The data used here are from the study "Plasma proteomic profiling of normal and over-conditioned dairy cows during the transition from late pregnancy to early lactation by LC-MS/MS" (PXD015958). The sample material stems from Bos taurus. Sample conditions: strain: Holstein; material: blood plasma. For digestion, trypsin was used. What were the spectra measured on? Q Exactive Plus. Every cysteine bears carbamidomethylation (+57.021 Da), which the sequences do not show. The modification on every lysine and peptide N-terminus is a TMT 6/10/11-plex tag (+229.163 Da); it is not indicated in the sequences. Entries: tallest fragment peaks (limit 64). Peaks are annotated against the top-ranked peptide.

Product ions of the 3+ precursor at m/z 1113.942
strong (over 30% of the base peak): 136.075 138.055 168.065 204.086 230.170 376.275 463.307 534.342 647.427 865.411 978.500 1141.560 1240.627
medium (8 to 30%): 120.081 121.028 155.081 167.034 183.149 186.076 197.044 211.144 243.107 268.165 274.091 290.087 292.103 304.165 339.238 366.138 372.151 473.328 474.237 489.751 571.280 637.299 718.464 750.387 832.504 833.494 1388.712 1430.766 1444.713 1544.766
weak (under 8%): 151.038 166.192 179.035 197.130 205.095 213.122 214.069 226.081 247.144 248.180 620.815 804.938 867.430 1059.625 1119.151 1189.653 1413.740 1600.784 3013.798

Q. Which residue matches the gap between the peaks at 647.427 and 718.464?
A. It works out to 71.037, which fits alanine (A) (residue mass 71.037).

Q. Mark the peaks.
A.
mz,ion
376.275,y1
463.307,y2
534.342,y3
647.427,y4
718.464,y5
832.504,y6
1059.625,y8
1430.766,y11
474.237,b2
637.299,b3
750.387,b4
865.411,b5
978.500,b6
1141.560,b7
1240.627,b8
1444.713,b10
1600.784,b12
1413.740,y11-NH3
155.081,internal GP
183.149,internal PL-CO
205.095,internal FG
211.144,internal PL
243.107,internal NQ
247.144,internal VF
268.165,internal GPL
304.165,internal VFG
372.151,internal NQE
120.081,Imm-F
136.075,Imm-Y
230.170,tag ion

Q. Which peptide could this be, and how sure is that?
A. EDYLDIYVFGVGPLVNQENINALASK (90%)

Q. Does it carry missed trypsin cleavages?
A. It has none.